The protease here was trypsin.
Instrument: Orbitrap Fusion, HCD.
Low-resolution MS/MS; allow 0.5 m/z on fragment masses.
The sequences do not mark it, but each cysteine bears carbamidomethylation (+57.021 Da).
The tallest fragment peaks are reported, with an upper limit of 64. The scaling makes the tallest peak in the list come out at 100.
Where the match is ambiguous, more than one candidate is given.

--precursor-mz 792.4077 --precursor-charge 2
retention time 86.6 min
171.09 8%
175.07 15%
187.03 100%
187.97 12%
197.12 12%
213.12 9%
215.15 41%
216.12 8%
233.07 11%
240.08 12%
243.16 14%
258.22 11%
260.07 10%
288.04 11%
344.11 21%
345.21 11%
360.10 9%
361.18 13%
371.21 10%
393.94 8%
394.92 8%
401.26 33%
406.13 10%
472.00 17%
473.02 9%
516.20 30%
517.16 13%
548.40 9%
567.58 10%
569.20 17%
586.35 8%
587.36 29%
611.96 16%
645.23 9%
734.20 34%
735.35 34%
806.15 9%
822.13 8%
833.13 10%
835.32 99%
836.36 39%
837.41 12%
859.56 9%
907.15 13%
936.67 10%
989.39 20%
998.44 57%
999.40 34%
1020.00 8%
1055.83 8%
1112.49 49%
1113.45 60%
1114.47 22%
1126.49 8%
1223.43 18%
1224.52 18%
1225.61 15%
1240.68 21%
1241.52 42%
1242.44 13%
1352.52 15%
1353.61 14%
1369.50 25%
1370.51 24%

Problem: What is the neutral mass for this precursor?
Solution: 1582.801 Da. Working: subtract the proton mass 1.00728 from the m/z, then multiply by 2.

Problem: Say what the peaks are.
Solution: y_1 at 175.07, a_2 at 187.03, b_2-H2O at 197.12, b_2 at 215.15, y_2 at 288.04, b_3 at 344.11, y_3 at 401.26, b_4 at 472.00, y_4 at 516.20, y_4 iso1 at 517.16, b_5-NH3 at 569.20, b_5 at 586.35, y_5 at 587.36, y_6 at 734.20, y_7 at 835.32, y_7 iso1 at 836.36, y_8 at 998.44, y_8 iso1 at 999.40, y_9 at 1112.49, y_10 at 1240.68, y_11-NH3 at 1352.52, y_11-NH3 iso1 at 1353.61, y_11 at 1369.50, y_11 iso1 at 1370.51

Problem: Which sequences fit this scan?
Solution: TLEQNYTFADLLR (firm)